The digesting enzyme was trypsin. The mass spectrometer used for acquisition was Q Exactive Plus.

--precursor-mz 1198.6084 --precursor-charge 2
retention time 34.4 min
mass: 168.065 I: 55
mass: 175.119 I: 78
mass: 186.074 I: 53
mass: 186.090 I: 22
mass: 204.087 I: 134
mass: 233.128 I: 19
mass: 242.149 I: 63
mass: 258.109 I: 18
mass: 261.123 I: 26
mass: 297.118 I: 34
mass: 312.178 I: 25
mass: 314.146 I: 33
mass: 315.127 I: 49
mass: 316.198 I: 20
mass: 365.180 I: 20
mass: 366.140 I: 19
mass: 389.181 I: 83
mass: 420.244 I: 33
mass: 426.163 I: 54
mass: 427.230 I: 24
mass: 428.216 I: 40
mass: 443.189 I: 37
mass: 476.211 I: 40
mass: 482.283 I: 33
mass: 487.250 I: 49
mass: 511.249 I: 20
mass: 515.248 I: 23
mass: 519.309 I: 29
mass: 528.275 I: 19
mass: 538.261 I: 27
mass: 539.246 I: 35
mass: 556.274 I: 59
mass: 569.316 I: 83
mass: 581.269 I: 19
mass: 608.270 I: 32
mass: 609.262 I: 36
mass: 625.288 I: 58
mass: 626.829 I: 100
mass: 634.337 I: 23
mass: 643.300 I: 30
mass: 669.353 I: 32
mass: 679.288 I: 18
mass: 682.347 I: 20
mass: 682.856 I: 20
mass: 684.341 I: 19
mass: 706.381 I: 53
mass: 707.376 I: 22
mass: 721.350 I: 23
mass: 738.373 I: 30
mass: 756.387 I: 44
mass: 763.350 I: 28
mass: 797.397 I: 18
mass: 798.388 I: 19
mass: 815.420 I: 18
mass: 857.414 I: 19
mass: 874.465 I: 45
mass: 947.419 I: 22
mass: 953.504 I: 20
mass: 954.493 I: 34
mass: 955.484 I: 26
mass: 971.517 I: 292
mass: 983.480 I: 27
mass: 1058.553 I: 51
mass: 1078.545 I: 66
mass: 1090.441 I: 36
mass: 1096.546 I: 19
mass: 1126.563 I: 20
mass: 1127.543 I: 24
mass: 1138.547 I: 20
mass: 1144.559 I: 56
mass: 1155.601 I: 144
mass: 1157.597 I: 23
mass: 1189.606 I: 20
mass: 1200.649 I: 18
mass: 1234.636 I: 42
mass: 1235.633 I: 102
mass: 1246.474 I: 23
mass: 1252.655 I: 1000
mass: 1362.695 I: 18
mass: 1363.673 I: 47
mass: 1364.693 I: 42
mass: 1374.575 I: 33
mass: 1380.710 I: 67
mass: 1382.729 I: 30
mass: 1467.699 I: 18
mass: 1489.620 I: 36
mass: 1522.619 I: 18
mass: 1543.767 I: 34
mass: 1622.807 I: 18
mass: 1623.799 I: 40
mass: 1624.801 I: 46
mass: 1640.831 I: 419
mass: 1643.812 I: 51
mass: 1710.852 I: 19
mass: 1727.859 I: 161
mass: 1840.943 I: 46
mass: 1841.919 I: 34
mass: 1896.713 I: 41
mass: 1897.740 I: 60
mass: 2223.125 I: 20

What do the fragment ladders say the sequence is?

The uncharged mass of the precursor at m/z 1198.6084 (2+) is 2395.202 Da.

With water plus a proton (19.018) as the starting point, the y ladder from the C-terminus reads:
y1 175.119: +156.101 = R
y2 312.178: +137.059 = H
y4 482.283: +170.105 = a gap, perhaps A + V, or G + L/I
y5 569.316: +87.033 = S
y6 706.381: +137.065 = H
y8 874.465: +168.084 = a gap, perhaps A + P
y9 971.517: +97.052 = P
y10 1058.553: +87.036 = S
y11 1155.601: +97.048 = P
y12 1252.655: +97.054 = P
y13 1380.710: +128.055 = Q
y14 1543.767: +163.057 = Y
y15 1640.831: +97.064 = P
y16 1727.859: +87.028 = S
y17 1840.943: +113.084 = L/I
MH+ minus the last y ion: 555.27 = an unread stretch

Beginning at a proton (1.007), read the b ions from the N-terminus:
b2 242.149: +241.142 = a gap, perhaps L/I + Q
b4 427.230: +185.081 = a gap, perhaps A + N, or G + Q
b5 556.274: +129.044 = E
b6 669.353: +113.079 = L/I
b7 756.387: +87.034 = S
b(n) 1144.559: +388.172 = an unread stretch

Partial sequence: <gap 241.142><gap 185.081>ELSPYQPPSP<gap 168.084>HS<gap 170.105>HR. Mass does not tell L from I, so L stands for either.

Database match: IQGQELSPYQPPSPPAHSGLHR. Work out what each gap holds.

241.142: IQ, 241.143 by calculation
185.081: GQ, 185.080 by calculation
168.084: PA, 168.090 by calculation
170.105: GL, 170.106 by calculation
Calculated mass 2395.203 Da; observed 2395.202 Da.

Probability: 99%
Fragment ions: y12 1252.655, y15 1640.831, y9 971.517, y16 1727.859, y11 1155.601, y12-NH3 1235.633, y12++ 626.829, y5 569.316, internal PYQ 389.181, y1 175.119, y13 1380.710, b2 242.149, b5 556.274, b10 1144.559, y6 706.381, y10 1058.553, internal GQE 315.127, y13-NH3 1363.673, y17 1840.943, y15-NH3 iso1 1624.801, y8 874.465, b7 756.387, y12-H2O 1234.636, internal SPYQ 476.211, y15-NH3 1623.799, internal GQEL 428.216, internal QGQE 443.189, b5-NH3 539.246, y14 1543.767, y9-NH3 954.493, internal GQE-H2O 297.118, internal QGQ 314.146, y4 482.283, b6 669.353, b7-H2O 738.373, b5-H2O 538.261, internal PY 261.123, y2 312.178, b10-NH3 1127.543, b4 427.230, y9-H2O 953.504, y13-NH3++ 682.347, b10-H2O 1126.563, precursor-H2O++ 1189.606, internal PY-CO 233.128, a5 528.275, y13-H2O 1362.695, internal QE 258.109, y15-H2O 1622.807